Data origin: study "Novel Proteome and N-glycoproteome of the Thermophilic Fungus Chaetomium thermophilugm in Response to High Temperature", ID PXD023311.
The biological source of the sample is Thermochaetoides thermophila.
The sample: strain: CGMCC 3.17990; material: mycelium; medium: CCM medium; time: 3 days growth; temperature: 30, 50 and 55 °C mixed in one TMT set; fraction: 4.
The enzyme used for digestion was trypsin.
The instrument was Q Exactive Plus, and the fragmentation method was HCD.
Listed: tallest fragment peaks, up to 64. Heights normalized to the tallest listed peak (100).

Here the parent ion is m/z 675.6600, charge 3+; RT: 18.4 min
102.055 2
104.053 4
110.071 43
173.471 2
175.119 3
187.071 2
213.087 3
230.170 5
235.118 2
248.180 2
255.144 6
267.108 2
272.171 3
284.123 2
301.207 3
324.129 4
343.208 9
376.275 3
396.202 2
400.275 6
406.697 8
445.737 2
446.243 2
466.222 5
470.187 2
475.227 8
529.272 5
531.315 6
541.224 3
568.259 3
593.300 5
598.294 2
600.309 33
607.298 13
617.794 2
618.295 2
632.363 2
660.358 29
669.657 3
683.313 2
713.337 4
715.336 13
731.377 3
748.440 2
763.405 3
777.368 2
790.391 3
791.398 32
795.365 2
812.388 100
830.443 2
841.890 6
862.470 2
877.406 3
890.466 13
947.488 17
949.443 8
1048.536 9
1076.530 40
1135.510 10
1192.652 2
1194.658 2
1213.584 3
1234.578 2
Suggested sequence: [TMT6plex]-AVMEMVGEHPDAGEAPR
Est. probability: 0.99
Modified residues: a TMT 6/10/11-plex tag on the N-terminus; Theoretical neutral mass: 2023.9658 Da; Error: -3.8 ppm; Matched intensity: 94%; Cleavages seen: 16 of 16; Species: Chaetomium thermophilum; Neutral mass: 2023.958 Da; Stretches of unproven order: none
Labelled peaks:
102.055 2 imm. E
104.053 4 imm. M
110.071 43 imm. H
173.471 2 ?
175.119 3 y1+
187.071 2 internal GE
213.087 3 internal PD
230.170 5 cleaved tag
235.118 2 internal HP
248.180 2 ?
255.144 6 y2-NH3+
267.108 2 internal EH
272.171 3 y2+
284.123 2 internal PDA
301.207 3 b1+
324.129 4 internal GEH
343.208 9 y3+
376.275 3 ?
396.202 2 ?
400.275 6 b2+
406.697 8 y8++
445.737 2 ?
446.243 2 ?
466.222 5 y9-H2O++
470.187 2 internal PDAGE
475.227 8 y9++
529.272 5 y5+
531.315 6 b3+
541.224 3 internal PDAGEA
568.259 3 y11++
593.300 5 ?
598.294 2 b9-H2O++
600.309 33 y6+
607.298 13 b9++
617.794 2 y12++
618.295 2 y12++ iso1
632.363 2 a4+
660.358 29 b4+
669.657 3 parent-H2O+++
683.313 2 y13++
713.337 4 b11++
715.336 13 y7+
731.377 3 ?
748.440 2 ?
763.405 3 a5+
777.368 2 b13++
790.391 3 ?
791.398 32 b5+
795.365 2 y8-NH3+
812.388 100 y8+
830.443 2 ?
841.890 6 b14++
862.470 2 a6+
877.406 3 b15++
890.466 13 b6+
947.488 17 b7+
949.443 8 y9+
1048.536 9 a8+
1076.530 40 b8+
1135.510 10 y11+
1192.652 2 ?
1194.658 2 ?
1213.584 3 b9+
1234.578 2 y12+